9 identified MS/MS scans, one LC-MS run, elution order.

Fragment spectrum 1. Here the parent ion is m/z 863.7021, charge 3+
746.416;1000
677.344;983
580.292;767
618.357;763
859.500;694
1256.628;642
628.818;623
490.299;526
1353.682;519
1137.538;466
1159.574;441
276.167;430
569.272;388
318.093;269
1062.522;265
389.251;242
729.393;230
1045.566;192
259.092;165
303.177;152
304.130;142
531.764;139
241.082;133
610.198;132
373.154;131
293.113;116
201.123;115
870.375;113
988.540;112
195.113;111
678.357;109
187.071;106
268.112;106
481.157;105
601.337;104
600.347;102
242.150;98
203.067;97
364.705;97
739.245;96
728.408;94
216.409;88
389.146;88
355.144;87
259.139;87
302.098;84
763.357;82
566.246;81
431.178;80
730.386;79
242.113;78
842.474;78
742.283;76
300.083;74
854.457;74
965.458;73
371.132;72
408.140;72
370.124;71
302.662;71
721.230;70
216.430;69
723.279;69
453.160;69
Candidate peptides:
  ISDDYEEEEDSDDGELQQTITR picked at isotope +2: 0.99
Molecular formula: C104H159N27O50
Protein match: Reticulocalbin-3 (EmuJ_000245300, A0A087W263)
Residues: 108-129
Taxon: Echinococcus multilocularis
Order taken from the database: I1-S2, Y5-E6, E7-D13, T21-R22
Identified fragments:
| m/z | ion |
|---|---|
| 201.123 | b2 |
| 259.139 | y2-17 |
| 276.167 | y2 |
| 300.083 | internal-SDD-18 |
| 302.098 | internal-DGE |
| 318.093 | internal-SDD |
| 364.705 | y6-18^2 |
| 389.251 | y3 |
| 408.140 | internal-DYE |
| 431.178 | b4 |
| 481.157 | internal-SDDY |
| 490.299 | y4 |
| 600.347 | y5-18 |
| 601.337 | y5-17 |
| 618.357 | y5 |
| 723.279 | b6 |
| 728.408 | y6-18 |
| 729.393 | y6-17 |
| 746.416 | y6 |
| 842.474 | y7-17 |
| 859.500 | y7 |
| 988.540 | y8 |
| 1045.566 | y9 |

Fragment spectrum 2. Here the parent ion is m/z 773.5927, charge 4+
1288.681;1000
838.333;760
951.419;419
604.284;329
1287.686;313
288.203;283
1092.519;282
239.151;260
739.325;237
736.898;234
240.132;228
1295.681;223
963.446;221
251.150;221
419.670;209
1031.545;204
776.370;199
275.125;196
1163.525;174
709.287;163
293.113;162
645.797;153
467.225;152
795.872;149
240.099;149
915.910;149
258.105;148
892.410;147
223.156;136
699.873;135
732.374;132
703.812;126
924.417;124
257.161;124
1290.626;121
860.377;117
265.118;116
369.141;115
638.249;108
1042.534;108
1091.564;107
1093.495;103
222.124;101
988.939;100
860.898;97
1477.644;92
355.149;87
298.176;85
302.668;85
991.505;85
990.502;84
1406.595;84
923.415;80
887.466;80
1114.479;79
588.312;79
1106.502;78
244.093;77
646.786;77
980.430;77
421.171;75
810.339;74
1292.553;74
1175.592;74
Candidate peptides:
  HHMTMAEIYEQELANEAEAC(cam)KHYER picked at isotope +1: 0.99
Molecular formula: C130H196N38O44S3
Protein match: N ethylmaleimide sensitive factor attachment (EmuJ_000906800, A0A068YA79)
Residues: 120-144
Taxon: Echinococcus multilocularis
Order taken from the database: M3-M5, A17-E18, Y23-R25
Identified fragments:
| m/z | ion |
|---|---|
| 244.093 | internal-NE |
| 265.118 | internal-YE-28 |
| 275.125 | b2 |
| 293.113 | internal-YE |
| 355.149 | b6^2 |
| 419.670 | b7^2 |
| 421.171 | internal-YEQ |
| 467.225 | y3 |
| 604.284 | y4 |
| 638.249 | b5 |
| 646.786 | y10^2 |
| 703.812 | y11^2 |
| 709.287 | b6 |
| 732.374 | y5 |
| 739.325 | y12^2 |
| 795.872 | y13^2 |
| 810.339 | a7 |
| 838.333 | b7 |
| 860.377 | y14^2 |
| 892.410 | y6 |
| 915.910 | y15-17^2 |
| 923.415 | a8 |
| 924.417 | y15^2 |
| 951.419 | b8 |
| 963.446 | y7 |
| 980.430 | y16-17^2 |
| 988.939 | y16^2 |
| 1114.479 | b9 |
| 1163.525 | y9 |
| 1292.553 | y10 |
| 1406.595 | y11 |
| 1477.644 | y12 |

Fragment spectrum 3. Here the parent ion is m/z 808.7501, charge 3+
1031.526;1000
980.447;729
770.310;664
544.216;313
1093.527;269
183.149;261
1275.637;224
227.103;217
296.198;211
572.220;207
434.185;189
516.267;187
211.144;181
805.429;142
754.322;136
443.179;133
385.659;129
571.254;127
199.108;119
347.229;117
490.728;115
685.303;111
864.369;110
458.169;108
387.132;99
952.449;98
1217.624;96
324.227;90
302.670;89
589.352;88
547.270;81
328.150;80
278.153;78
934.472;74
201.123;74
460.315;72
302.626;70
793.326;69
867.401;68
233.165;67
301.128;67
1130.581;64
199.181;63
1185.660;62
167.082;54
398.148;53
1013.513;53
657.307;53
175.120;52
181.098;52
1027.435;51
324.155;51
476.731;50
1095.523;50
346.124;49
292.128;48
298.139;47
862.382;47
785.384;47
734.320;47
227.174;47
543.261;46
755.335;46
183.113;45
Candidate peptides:
  HYDQPEPIILSVPETDEISIK picked at isotope +1: 0.99
Molecular formula: C109H171N25O37
Protein match: GDP-L-fucose synthase (EmuJ_000476900, A0A068Y5G1)
Residues: 248-268
Taxon: Echinococcus multilocularis
Order taken from the database: H1-Y2, D3-Q4, P5-E6, S11-V12, T15-D16, S19-K21
Identified fragments:
| m/z | ion |
|---|---|
| 183.113 | internal-LS-18 |
| 183.149 | internal-PI-28 |
| 199.108 | internal-PE-28 |
| 199.181 | internal-II-28 |
| 201.123 | internal-LS |
| 211.144 | internal-PI |
| 227.103 | internal-PE |
| 227.174 | internal-II |
| 301.128 | b2 |
| 324.155 | internal-PEP |
| 324.227 | internal-PII |
| 328.150 | internal-PET |
| 346.124 | internal-ETD |
| 347.229 | y3 |
| 385.659 | b6^2 |
| 398.148 | b3-18 |
| 434.185 | b7^2 |
| 443.179 | internal-PETD |
| 460.315 | y4 |
| 490.728 | b8^2 |
| 516.267 | y9^2 |
| 544.216 | b4 |
| 547.270 | b9^2 |
| 572.220 | internal-PETDE |
| 589.352 | y5 |
| 685.303 | internal-PETDEI |
| 770.310 | b6 |
| 805.429 | y7 |
| 934.472 | y8 |
| 952.449 | a8 |
| 980.447 | b8 |
| 1013.513 | y9-18 |
| 1031.526 | y9 |
| 1093.527 | b9 |
| 1217.624 | y11 |
| 1275.637 | b11-18 |

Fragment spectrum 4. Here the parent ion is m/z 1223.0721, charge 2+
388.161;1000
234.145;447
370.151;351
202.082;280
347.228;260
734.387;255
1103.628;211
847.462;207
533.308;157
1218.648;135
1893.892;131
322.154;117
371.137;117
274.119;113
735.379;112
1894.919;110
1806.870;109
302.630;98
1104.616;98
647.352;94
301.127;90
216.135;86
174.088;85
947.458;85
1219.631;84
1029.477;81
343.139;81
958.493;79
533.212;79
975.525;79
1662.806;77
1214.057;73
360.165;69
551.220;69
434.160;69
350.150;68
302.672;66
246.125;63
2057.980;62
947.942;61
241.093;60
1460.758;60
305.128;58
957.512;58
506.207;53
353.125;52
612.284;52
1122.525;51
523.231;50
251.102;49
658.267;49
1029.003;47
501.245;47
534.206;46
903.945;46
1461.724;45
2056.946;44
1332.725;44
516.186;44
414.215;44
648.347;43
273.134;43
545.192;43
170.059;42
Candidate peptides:
  NSWYSGSSDELDKQLSNWLSK picked at isotope +1: 0.99
Molecular formula: C107H158N28O38
Protein match: Memo-like protein (EmuJ_000237250, A0A087W1N6)
Residues: 10-30
Taxon: Echinococcus multilocularis
Order taken from the database: N1-S2, G6-S7, S8-D9, E10-L11, S20-K21
Identified fragments:
| m/z | ion |
|---|---|
| 174.088 | a2 |
| 202.082 | b2 |
| 216.135 | y2-18 |
| 234.145 | y2 |
| 246.125 | internal-SW-28 |
| 251.102 | internal-YS |
| 273.134 | internal-NW-28 |
| 274.119 | internal-SW |
| 301.127 | internal-NW |
| 322.154 | internal-WY-28 |
| 347.228 | y3 |
| 350.150 | internal-WY |
| 360.165 | a3 |
| 370.151 | b3-18 |
| 371.137 | b3-17 |
| 388.161 | b3 |
| 414.215 | internal-NWL |
| 501.245 | internal-LSNW |
| 523.231 | a4 |
| 533.212 | b4-18 |
| 533.308 | y4 |
| 534.206 | b4-17 |
| 551.220 | b4 |
| 647.352 | y5 |
| 734.387 | y6 |
| 847.462 | y7 |
| 903.945 | y16^2 |
| 947.458 | y17^2 |
| 957.512 | y8-18 |
| 958.493 | y8-17 |
| 975.525 | y8 |
| 1029.003 | y18^2 |
| 1103.628 | y9 |
| 1214.057 | precursor-17^2 |
| 1218.648 | y10 |
| 1460.758 | y12 |
| 1662.806 | y14 |
| 1806.870 | y16 |
| 1893.892 | y17 |
| 2056.946 | y18 |

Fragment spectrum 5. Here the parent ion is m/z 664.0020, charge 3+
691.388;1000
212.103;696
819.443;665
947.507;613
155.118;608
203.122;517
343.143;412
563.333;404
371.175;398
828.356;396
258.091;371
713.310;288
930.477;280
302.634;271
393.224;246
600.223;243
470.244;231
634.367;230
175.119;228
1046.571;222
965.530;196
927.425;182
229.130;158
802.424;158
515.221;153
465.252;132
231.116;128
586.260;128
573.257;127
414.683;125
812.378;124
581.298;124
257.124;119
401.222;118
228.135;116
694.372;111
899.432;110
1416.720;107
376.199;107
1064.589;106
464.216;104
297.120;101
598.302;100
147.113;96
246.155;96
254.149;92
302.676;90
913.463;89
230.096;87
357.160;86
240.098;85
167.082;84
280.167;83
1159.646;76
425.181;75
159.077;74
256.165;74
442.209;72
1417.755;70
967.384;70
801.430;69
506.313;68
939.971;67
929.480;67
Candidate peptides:
  VMPNMPC(cam)LVQQGAGIFAR picked at isotope +1: 0.99
Molecular formula: C86H141N25O23S3
Protein match: Pyrroline-5-carboxylate reductase (EmuJ_000233100, A0A087W1J1)
Residues: 136-153
Taxon: Echinococcus multilocularis
Order taken from the database: V1-M2, P3-N4, P6-C7
Identified fragments:
| m/z | ion |
|---|---|
| 175.119 | y1 |
| 203.122 | a2 |
| 212.103 | internal-PN |
| 228.135 | internal-VQ |
| 229.130 | y2-17 |
| 230.096 | internal-PC(cam)-28 |
| 231.116 | b2 |
| 246.155 | y2 |
| 257.124 | internal-QQ |
| 258.091 | internal-PC(cam) |
| 343.143 | internal-MPN |
| 371.175 | internal-PC(cam)L |
| 376.199 | y3-17 |
| 393.224 | y3 |
| 425.181 | b4-17 |
| 442.209 | b4 |
| 470.244 | internal-PC(cam)LV |
| 506.313 | y4 |
| 563.333 | y5 |
| 573.257 | b5 |
| 598.302 | internal-PC(cam)LVQ |
| 600.223 | internal-PNMPC(cam) |
| 634.367 | y6 |
| 691.388 | y7 |
| 713.310 | internal-PNMPC(cam)L |
| 802.424 | y8-17 |
| 819.443 | y8 |
| 930.477 | y9-17 |
| 947.507 | y9 |
| 1046.571 | y10 |
| 1159.646 | y11 |
| 1416.720 | y13 |

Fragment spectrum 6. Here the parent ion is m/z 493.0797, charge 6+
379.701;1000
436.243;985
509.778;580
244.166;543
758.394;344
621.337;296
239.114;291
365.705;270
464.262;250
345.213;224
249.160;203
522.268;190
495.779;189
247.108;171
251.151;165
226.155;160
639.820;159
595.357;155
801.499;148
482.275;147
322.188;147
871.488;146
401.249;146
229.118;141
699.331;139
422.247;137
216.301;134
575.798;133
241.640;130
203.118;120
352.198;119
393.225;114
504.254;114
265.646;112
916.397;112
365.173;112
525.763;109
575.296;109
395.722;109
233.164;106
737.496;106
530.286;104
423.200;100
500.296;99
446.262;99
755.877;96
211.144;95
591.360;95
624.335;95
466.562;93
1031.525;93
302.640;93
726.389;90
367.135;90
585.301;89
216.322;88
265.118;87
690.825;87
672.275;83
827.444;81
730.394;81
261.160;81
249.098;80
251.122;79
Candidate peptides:
  VEHGVVHLFMEYLDNHGFTMIHTPK picked at isotope +2: 0.99
Molecular formula: C135H199N35O36S2
Protein match: Aspartate--tRNA ligase, cytoplasmic (EmuJ_000777100, A0A068YAA8)
Residues: 211-235
Taxon: Echinococcus multilocularis
Order taken from the database: V1-E2, H3-G4, D14-H16, G17-F18, P24-K25
Identified fragments:
| m/z | ion |
|---|---|
| 226.155 | y2-18 |
| 229.118 | b2 |
| 233.164 | internal-LF-28 |
| 239.114 | internal-HT |
| 241.640 | y4^2 |
| 244.166 | y2 |
| 251.151 | internal-HL |
| 261.160 | internal-LF |
| 345.213 | y3 |
| 352.198 | internal-IHT |
| 367.135 | internal-DNH |
| 379.701 | b7^2 |
| 393.225 | internal-HGVV |
| 423.200 | b4 |
| 436.243 | b8^2 |
| 464.262 | y4-18 |
| 466.562 | y12^3 |
| 482.275 | y4 |
| 504.254 | y13^3 |
| 509.778 | b9^2 |
| 522.268 | b5 |
| 575.296 | b10^2 |
| 575.798 | y10-18^2 |
| 595.357 | y5 |
| 621.337 | b6 |
| 639.820 | b11^2 |
| 690.825 | y12-17^2 |
| 699.331 | y12^2 |
| 726.389 | y6 |
| 755.877 | y13^2 |
| 758.394 | b7 |
| 827.444 | y7 |
| 1031.525 | y9 |

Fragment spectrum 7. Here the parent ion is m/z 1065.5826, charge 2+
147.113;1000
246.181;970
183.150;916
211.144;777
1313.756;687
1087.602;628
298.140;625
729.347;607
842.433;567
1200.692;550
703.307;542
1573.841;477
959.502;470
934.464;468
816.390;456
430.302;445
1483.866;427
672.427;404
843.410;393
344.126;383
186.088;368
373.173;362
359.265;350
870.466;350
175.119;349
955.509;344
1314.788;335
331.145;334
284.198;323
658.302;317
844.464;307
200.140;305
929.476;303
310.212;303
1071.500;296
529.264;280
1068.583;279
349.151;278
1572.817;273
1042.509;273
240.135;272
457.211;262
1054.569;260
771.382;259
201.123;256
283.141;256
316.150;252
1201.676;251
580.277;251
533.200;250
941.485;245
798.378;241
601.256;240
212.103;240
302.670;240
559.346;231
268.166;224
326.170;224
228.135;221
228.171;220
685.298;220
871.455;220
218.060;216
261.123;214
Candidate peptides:
  DSLGC(cam)LGILIKDGDIEAIVK picked at isotope +1: 0.99
Molecular formula: C93H161N23O31S
Protein match: Syndecan binding protein syntenin (EmuJ_000453900, A0A068Y2H8)
Residues: 195-214
Taxon: Echinococcus multilocularis
Order taken from the database: D1-L3, D12-D14
Identified fragments:
| m/z | ion |
|---|---|
| 147.113 | y1 |
| 201.123 | internal-SL |
| 218.060 | internal-GC(cam) |
| 228.171 | y2-18 |
| 246.181 | y2 |
| 284.198 | internal-LGI |
| 298.140 | b3-18 |
| 316.150 | b3 |
| 331.145 | internal-LGC(cam) |
| 359.265 | y3 |
| 373.173 | b4 |
| 430.302 | y4 |
| 533.200 | b5 |
| 559.346 | y5 |
| 672.427 | y6 |
| 685.298 | b7-18 |
| 703.307 | b7 |
| 798.378 | b8-18 |
| 816.390 | b8 |
| 929.476 | b9 |
| 941.485 | y9-18 |
| 959.502 | y9 |
| 1087.602 | y10 |
| 1200.692 | y11 |
| 1313.756 | y12 |
| 1483.866 | y14 |

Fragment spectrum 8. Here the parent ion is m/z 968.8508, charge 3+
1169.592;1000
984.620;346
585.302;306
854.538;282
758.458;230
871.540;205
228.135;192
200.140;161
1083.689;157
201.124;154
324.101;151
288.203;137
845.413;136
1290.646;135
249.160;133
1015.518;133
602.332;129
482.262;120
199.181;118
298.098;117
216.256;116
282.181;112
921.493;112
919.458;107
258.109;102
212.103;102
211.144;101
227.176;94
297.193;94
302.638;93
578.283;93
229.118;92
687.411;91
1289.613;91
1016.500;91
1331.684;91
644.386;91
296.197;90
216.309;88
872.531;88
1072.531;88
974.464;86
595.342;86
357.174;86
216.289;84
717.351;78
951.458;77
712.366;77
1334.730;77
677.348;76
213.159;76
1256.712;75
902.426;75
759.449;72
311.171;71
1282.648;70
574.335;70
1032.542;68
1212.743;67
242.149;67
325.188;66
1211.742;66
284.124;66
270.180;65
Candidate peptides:
  NLEKDVKDDTSGDFQQVLIALLQASR picked at isotope +1: 0.85
Molecular formula: C125H207N35O44
Protein match: Annexin (EmuJ_000243700, A0A087W1L5)
Residues: 117-142
Taxon: Echinococcus multilocularis
Order taken from the database: N1-L2, K4-Q15, L22-R26
Identified fragments:
| m/z | ion |
|---|---|
| 200.140 | a2 |
| 228.135 | b2 |
| 357.174 | b3 |
| 574.335 | y5 |
| 687.411 | y6 |
| 758.458 | y7 |
| 871.540 | y8 |
| 951.458 | b17-18^2 |
| 984.620 | y9 |
| 1083.689 | y10 |
| 1211.742 | y11 |
| 1212.743 | y11+i |

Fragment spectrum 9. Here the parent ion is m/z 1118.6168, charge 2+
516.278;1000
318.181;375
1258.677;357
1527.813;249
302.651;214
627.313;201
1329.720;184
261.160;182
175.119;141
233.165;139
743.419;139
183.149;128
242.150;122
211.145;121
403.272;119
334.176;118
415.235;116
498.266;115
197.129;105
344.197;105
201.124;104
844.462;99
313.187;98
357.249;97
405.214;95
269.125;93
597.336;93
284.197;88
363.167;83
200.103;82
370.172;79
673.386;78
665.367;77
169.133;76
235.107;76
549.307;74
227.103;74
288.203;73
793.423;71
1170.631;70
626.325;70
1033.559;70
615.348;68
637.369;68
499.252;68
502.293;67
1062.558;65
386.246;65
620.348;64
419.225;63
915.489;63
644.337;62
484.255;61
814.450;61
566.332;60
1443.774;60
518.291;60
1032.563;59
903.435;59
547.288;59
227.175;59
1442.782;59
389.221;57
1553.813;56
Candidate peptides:
  FLGLYAQLAPVFASLQPGNTK picked at isotope +1: 0.99
Molecular formula: C106H163N25O28
Protein match: Lancl1 protein (A0A068Y2D6)
Residues: 135-155
Taxon: Echinococcus multilocularis
Order taken from the database: F1-L2, L4-A6, P10-V11, A13-L15, G18-K21
Identified fragments:
| m/z | ion |
|---|---|
| 169.133 | internal-PV-28 |
| 197.129 | internal-PV |
| 200.103 | internal-AQ |
| 201.124 | internal-SL |
| 233.165 | a2 |
| 235.107 | internal-YA |
| 242.150 | internal-QL |
| 261.160 | b2 |
| 269.125 | internal-PGN |
| 284.197 | internal-LGL |
| 313.187 | internal-AQL |
| 318.181 | b3 |
| 334.176 | internal-GLY |
| 344.197 | y3-18 |
| 363.167 | internal-YAQ |
| 370.172 | internal-PGNT |
| 405.214 | internal-GLYA |
| 415.235 | internal-APVF |
| 419.225 | y4 |
| 498.266 | y5-18 |
| 499.252 | y5-17 |
| 516.278 | y5 |
| 615.348 | internal-PVFASL |
| 626.325 | y6-18 |
| 627.313 | y6-17 |
| 637.369 | a6 |
| 644.337 | y6 |
| 665.367 | b6 |
| 793.423 | b7 |
| 915.489 | y9 |
| 1062.558 | y10 |
| 1258.677 | y12 |
| 1329.720 | y13 |

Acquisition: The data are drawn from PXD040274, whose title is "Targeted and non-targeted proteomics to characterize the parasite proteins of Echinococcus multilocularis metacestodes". Species sampled: Echinococcus multilocularis. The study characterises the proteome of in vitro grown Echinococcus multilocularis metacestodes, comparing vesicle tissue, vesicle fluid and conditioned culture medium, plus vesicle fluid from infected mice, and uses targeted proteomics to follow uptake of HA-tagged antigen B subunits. The sample: material: metacestode vesicle tissue; method: nanoLC C18, Q Exactive, data-dependent label-free. The digest was prepared with trypsin. The data were collected using HCD fragmentation.